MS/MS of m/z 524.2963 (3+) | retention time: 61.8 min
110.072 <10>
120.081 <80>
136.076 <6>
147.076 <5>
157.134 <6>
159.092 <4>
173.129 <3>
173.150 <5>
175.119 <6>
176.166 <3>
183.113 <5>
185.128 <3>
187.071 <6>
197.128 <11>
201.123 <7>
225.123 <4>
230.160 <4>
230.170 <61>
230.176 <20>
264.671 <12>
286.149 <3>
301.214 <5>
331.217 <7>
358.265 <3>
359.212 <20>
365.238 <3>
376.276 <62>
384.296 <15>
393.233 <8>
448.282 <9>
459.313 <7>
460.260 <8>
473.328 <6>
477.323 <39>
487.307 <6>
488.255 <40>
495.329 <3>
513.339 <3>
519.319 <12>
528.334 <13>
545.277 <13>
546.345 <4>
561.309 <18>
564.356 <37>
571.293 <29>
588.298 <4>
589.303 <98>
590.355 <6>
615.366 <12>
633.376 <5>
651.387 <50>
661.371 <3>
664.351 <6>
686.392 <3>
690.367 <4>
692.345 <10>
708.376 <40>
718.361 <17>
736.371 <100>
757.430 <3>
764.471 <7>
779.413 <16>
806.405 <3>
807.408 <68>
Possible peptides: {"(tmt)-EETFALSSTK(tmt)": 0.99}
Elemental formula: C64[13C]8H117N13[15N]2O23 | Monoisotopic mass: 1569.8656 Da | Mass error: +0.9 ppm | Organism: Homo sapiens | Measured neutral mass: 1569.867 Da | Order not shown by the fragments: none
Fragment annotation:
y1 376.276
y2 477.323
y3 564.356
y4 651.387
y5 764.471
b1 359.212
b2 488.255
b3 589.303
b4 736.371
b5 807.408
y1-18 358.265
y2-18 459.313
y2-18^2 230.160
y3-18 546.345
y4-18 633.376
b3-18 571.293
b4-18 718.361
a1 331.217
a2 460.260
a3 561.309
a4 708.376
a5 779.413
internal AL-28 157.134
internal LS-28 173.129
internal LS-18 183.113
internal AL 185.128
internal LS 201.123
immonium F 120.081
intact tag 230.170

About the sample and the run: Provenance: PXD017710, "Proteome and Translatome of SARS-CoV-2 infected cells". The sample originates from Homo sapiens. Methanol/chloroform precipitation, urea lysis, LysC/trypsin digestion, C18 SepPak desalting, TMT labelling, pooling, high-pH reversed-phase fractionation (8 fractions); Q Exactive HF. Sample details: run type: fraction series; material: cells; fraction: 3. Digestion: trypsin. The measurements used Q Exactive HF as the mass spectrometer and HCD for fragmentation.